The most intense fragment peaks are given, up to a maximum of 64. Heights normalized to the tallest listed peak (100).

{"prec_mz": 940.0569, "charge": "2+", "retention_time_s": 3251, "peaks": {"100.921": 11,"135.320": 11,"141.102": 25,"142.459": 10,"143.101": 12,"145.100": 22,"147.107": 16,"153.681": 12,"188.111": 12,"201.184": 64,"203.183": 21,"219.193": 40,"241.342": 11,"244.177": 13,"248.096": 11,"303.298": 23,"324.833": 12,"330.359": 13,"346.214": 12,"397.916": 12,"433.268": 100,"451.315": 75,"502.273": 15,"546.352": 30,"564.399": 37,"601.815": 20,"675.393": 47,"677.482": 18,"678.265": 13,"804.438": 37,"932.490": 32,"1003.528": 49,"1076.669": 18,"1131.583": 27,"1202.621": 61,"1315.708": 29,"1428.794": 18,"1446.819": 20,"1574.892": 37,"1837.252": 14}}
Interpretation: [iTRAQ8plex]-QLEEQAQAILK[iTRAQ8plex] (99%)
Molecular formula: C69[13C]14H143N21[15N]2O25 | Monoisotopic mass: 1878.1036 Da | Mass error: -2.3 ppm | Share of listed intensity explained: 53% | Bonds covered: 10 of 10 | Precursor neutral mass: 1878.099 Da
Fragment matches: b1 (433.268) | y1 (451.315) | b2 (546.352) | y2 (564.399) | b3 (675.393) | y3 (677.482) | b4 (804.438) | b5 (932.490) | b6 (1003.528) | b7 (1131.583) | b8 (1202.621) | b9 (1315.708) | b10 (1428.794)

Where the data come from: The sample derives from Triticum aestivum. Flag leaf protein extracted in SDS buffer, chloroform/methanol precipitated, trypsin digested, reduced/alkylated (TCEP/MMTS), iTRAQ 8-plex labelled and pooled; high-pH C18 fractionation into 12 fractions; nanoLC C18 on Q Exactive HF, data-dependent MS/MS. enzyme=trypsin. Mass spectrometer: Q Exactive HF.